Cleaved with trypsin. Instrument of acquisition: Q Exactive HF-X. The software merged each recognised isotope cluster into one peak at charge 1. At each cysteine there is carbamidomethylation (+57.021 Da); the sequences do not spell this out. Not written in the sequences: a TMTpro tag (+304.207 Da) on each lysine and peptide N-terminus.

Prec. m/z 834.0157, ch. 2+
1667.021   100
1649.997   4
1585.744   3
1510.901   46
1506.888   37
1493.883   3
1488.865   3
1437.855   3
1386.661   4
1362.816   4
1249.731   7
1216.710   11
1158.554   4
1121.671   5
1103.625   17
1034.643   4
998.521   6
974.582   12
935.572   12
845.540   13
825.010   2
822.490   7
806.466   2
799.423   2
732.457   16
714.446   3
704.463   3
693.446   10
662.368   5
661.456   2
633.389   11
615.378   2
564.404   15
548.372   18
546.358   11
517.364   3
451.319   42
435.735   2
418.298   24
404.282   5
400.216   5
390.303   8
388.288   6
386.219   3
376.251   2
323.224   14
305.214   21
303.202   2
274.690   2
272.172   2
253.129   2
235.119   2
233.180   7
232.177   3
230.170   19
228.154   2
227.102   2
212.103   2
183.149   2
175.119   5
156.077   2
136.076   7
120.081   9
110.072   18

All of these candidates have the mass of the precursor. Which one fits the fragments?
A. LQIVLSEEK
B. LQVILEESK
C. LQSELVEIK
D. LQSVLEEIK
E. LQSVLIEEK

Choose D, LQSVLEEIK.

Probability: 0.99
Ions assigned: 305.214: whole tag; 390.303: a1; 418.298: b1; 451.319: y1; 546.358: b2; 564.404: y2; 615.378: b3-H2O; 633.389: b3; 693.446: y3; 704.463: a4; 714.446: b4-H2O; 732.457: b4; 822.490: y4; 825.010: parent-H2O²⁺; 845.540: b5; 935.572: y5; 974.582: b6; 1034.643: y6; 1103.625: b7; 1121.671: y7; 1216.710: b8; 1249.731: y8; 1667.021: parent